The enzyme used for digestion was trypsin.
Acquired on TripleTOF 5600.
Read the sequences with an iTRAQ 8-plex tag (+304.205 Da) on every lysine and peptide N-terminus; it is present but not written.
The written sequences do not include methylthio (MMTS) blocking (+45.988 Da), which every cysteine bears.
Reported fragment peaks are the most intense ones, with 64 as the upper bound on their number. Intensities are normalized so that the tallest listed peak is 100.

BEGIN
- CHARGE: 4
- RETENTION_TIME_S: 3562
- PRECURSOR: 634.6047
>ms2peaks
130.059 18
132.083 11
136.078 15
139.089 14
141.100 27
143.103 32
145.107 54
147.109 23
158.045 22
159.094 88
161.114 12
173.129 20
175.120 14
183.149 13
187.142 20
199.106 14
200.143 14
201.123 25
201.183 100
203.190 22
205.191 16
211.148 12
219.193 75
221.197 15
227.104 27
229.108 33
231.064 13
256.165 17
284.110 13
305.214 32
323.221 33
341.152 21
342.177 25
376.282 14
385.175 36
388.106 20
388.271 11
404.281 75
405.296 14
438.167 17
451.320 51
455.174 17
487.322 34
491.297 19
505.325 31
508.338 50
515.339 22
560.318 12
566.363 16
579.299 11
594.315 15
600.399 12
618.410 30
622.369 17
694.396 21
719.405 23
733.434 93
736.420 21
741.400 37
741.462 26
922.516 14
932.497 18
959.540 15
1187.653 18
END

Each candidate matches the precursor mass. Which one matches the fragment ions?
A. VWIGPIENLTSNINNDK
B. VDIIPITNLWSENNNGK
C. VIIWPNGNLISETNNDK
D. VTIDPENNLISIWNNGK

D, namely VTIDPENNLISIWNNGK.

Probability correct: 0.99
Ions assigned:
y(1)	451.320
y(2)	508.338
y(4)	736.420
y(5)	922.516
b(1)	404.281
b(2)	505.325
b(3)	618.410
b(4)	733.434
b(6)	959.540
y(4)-NH3	719.405
b(2)-H2O	487.322
b(3)-H2O	600.399
a(1)	376.282
internal NNL	342.177
imm. W	159.094
intact tag	305.214